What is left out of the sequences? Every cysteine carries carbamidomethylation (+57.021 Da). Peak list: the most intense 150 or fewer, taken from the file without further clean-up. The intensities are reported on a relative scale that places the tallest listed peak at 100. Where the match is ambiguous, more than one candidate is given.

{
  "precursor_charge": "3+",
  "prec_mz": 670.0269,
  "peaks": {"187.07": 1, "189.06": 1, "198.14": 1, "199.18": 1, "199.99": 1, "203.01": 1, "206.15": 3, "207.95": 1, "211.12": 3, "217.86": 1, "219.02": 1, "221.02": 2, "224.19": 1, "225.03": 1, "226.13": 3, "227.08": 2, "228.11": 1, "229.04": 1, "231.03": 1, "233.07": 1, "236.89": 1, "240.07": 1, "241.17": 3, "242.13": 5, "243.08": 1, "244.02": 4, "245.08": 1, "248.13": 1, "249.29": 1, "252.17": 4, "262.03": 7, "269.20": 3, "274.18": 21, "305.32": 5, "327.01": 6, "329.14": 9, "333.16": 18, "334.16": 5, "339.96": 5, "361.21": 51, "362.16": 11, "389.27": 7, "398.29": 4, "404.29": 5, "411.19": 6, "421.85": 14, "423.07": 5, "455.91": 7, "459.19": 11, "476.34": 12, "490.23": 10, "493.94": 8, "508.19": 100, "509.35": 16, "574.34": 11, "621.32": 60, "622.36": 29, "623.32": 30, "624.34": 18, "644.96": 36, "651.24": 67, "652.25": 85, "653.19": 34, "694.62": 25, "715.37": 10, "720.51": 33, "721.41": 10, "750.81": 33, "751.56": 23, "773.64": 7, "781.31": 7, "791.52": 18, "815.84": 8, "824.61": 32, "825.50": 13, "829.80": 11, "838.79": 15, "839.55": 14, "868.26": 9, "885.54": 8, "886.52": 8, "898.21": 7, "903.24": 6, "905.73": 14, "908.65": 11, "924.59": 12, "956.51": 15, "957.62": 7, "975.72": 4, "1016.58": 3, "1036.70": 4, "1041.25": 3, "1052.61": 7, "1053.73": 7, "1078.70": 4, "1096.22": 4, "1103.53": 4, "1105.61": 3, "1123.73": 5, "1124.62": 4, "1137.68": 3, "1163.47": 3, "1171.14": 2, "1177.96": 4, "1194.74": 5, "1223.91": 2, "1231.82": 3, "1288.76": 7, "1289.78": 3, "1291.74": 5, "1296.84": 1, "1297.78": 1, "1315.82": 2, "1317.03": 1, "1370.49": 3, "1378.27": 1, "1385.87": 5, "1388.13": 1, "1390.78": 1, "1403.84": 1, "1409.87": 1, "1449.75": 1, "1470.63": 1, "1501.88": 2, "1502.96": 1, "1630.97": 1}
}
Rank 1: GM[Oxidation]GAPLATVAAFNAVLFSVR
P(correct): 99%
Chemical formula: C91H146N24O25S | Calculated monoisotopic mass: 2007.0612 Da | Explained intensity: 52% | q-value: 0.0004
Identified fragments: 508.19 y4, 621.32 y5, 361.21 y3, 644.96 b14^2+, 720.51 y6, 750.81 b16^2+, 824.61 b17^2+, 622.36 y5 13C, 694.62 b15^2+, 274.18 y2, 333.16 b4, 791.52 y7, 509.35 y4 13C, 838.79 y16^2+, 956.51 b11, 905.73 y8, 362.16 y3 13C, 908.65 b19-18^2+, 490.23 y4-18, 715.37 b8, 721.41 y6 13C, 868.26 b18^2+, 885.54 b10, 1052.61 y9, 957.62 b11 13C, 1288.76 b14, 262.03 b3, 1194.74 y11, 1123.73 y10, 244.02 b3-18, 1124.62 y10 13C, 1103.53 b12, 1289.78 b14 13C, 1105.61 y10-18

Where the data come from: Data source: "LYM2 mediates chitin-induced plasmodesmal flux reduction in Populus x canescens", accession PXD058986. The sample was prepared from Populus tremula x Populus alba. Experimental condition: strain: INRA 717-1B4; material: leaf; extract: chitin bead affinity pull-down, SDS-PAGE gel slice in-gel tryptic digest. Digestion was done with trypsin. Acquisition instrument: LTQ Orbitrap Velos. Expect fragment mass errors of up to 0.5 m/z.